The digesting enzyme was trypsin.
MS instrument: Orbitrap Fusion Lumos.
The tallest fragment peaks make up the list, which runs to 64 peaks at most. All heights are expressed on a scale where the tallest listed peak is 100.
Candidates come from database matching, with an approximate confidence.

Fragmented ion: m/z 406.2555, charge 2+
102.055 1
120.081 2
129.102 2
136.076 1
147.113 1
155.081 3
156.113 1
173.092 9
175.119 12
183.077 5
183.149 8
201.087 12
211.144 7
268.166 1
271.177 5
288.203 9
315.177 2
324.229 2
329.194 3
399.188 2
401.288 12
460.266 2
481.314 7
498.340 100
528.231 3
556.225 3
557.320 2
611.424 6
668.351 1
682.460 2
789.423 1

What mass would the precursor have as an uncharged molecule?
From (m/z − 1.00728) × 2 we get 810.496 Da.

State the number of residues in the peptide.
The peptide is 7 residues long.

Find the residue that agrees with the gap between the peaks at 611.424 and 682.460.
The match is alanine (A): gap 71.036, residue mass 71.037.

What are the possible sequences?
EAIPIIR
ID confidence: 0.99
Not ruled out: nothing close

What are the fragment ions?
ion	m/z
y1 +R	175.119
y2 +I	288.203
y3 +I	401.288
y4 +P	498.340
y5 +I	611.424
y6 +A	682.460
b2 +EA	201.087
y2-NH3	271.177
y4-NH3	481.314
b2-H2O	183.077
a1	102.055
a2	173.092
int IP-CO	183.149
int IP	211.144
int IPI	324.229

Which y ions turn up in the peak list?
y1, y2, y3, y4, y5 and y6.